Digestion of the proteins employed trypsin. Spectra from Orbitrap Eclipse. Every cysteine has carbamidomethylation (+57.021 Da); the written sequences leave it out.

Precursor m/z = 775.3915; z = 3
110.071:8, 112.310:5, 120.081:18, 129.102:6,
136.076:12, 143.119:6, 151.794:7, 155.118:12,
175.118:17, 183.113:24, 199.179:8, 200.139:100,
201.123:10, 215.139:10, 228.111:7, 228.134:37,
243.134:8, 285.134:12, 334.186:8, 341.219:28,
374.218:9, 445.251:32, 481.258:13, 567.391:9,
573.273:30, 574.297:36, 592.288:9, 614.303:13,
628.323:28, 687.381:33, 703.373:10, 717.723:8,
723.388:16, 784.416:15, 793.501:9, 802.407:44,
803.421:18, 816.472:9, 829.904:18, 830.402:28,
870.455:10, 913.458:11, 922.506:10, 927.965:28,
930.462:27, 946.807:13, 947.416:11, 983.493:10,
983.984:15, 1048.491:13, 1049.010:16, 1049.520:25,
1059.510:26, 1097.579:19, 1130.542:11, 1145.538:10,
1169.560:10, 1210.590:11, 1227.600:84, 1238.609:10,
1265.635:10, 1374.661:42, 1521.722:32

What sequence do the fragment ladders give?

Precursor m/z = 775.3915, charge = 3+, neutral mass = 2323.153 Da.

y ions read from the C-terminal end; the starting point is water plus a proton (19.018):
y1 175.118: +156.100 = R
y3 374.218: +199.100 = a gap, perhaps A + Q
y4 445.251: +71.033 = A
y5 574.297: +129.046 = E
y6 687.381: +113.084 = L/I
y7 802.407: +115.026 = D
y8 930.462: +128.055 = Q
y9 1059.510: +129.048 = E
y10 1130.542: +71.032 = A
y11 1227.600: +97.058 = P
y12 1374.661: +147.061 = F
y13 1521.722: +147.061 = F
Delta mass, final y ion to intact peptide (MH+): 802.44 = a stretch that the mass alone does not identify

b-ion series, N-terminus onward, starting at 1.007 (a proton):
b2 228.134: +227.127 = a gap, perhaps A + R, or L/I + N, or Q + V
b3 341.219: +113.085 = L/I
b? 1097.579: +756.360 = a stretch that the mass alone does not identify

Between the cleavages of b 341.219 and y 1521.722, by the precursor mass: 462.23 = a stretch that the mass alone does not identify

That gives [gap 227.127]L[gap 462.23]FFPAEQDLEA[gap 199.100]R; these steps do not settle the rest. L stands for leucine or isoleucine, which have the same mass.

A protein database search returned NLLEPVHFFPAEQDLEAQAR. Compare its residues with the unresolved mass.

- NL: calculated 227.127, observed 227.127
- EPVH: calculated 462.223, observed 462.23
- QA: calculated 199.096, observed 199.100
Whole peptide: calculated 2323.160 Da, measured 2323.153.

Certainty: 99%
Fragment annotation: 110.071 [immonium H], 120.081 [immonium F], 175.118 [y1], 200.139 [a2], 215.139 [internal LE-CO], 228.134 [b2], 243.134 [internal LE], 285.134 [internal HF], 334.186 [internal PVH], 341.219 [b3], 374.218 [y3], 445.251 [y4], 481.258 [internal PVHF], 574.297 [y5], 614.303 [y11²⁺], 628.323 [internal PVHFF], 687.381 [y6], 802.407 [y7], 829.904 [y14²⁺], 830.402 [y14²⁺ M+1], 927.965 [y16²⁺], 930.462 [y8], 983.493 [y17-H2O²⁺], 983.984 [y17-NH3²⁺], 1049.010 [y18²⁺], 1049.520 [y18²⁺ M+1], 1059.510 [y9], 1097.579 [b9], 1130.542 [y10], 1210.590 [y11-NH3], 1227.600 [y11], 1374.661 [y12], 1521.722 [y13]